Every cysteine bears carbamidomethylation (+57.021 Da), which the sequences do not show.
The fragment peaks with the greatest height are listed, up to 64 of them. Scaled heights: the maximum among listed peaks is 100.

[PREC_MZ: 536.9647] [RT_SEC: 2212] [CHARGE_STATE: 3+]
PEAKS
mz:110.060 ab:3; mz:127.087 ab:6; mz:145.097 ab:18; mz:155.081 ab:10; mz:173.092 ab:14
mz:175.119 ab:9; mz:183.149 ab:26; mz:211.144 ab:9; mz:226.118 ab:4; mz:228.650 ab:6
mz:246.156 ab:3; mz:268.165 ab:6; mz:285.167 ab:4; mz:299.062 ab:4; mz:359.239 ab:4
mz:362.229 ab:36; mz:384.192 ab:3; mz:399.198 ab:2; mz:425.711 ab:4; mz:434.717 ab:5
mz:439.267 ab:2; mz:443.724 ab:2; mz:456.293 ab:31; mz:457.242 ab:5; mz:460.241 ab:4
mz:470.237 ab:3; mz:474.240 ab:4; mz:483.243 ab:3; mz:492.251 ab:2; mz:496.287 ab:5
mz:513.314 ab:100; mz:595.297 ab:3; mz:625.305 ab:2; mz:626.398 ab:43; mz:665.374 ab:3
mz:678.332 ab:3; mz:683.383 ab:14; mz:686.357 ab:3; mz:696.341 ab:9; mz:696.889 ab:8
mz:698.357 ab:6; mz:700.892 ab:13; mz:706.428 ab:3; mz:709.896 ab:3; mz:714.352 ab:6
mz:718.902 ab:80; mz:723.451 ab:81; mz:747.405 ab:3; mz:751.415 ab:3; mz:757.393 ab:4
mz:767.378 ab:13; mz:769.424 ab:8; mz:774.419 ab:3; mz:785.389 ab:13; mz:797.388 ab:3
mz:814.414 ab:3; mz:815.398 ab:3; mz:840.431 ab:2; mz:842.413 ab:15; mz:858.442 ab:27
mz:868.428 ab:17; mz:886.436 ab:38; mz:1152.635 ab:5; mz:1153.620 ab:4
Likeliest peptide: ATAGRPSGSTPLGPLAR
Confidence: 0.99
Theoretical neutral mass: 1607.8744 Da
Precursor error: -1.3 ppm
Organism: Homo sapiens
Observed mass: 1607.872 Da
Annotation: 145.097 is a2; 155.081 is b2-H2O; 173.092 is b2; 175.119 is y1; 183.149 is PL-CO internal; 211.144 is PL internal; 226.118 is b3-H2O; 228.650 is y4++; 246.156 is y2; 268.165 is PLG internal; 285.167 is AGR internal; 359.239 is y3; 362.229 is y7++; 384.192 is b9-H2O++; 434.717 is b10-H2O++; 439.267 is y4-NH3; 443.724 is b10++; 456.293 is y4; 483.243 is b11-H2O++; 492.251 is b11++; 496.287 is y5-NH3; 513.314 is y5; 626.398 is y6; 683.383 is y14++; 698.357 is b8; 706.428 is y7-NH3; 709.896 is y15-H2O++; 718.902 is y15++; 723.451 is y7; 757.393 is a9; 767.378 is b9-H2O; 769.424 is y16++; 785.389 is b9; 858.442 is a10; 868.428 is b10-H2O; 886.436 is b10; 1152.635 is y12

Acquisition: In terms of species, the sample is from Homo sapiens. Fragmentation used: HCD.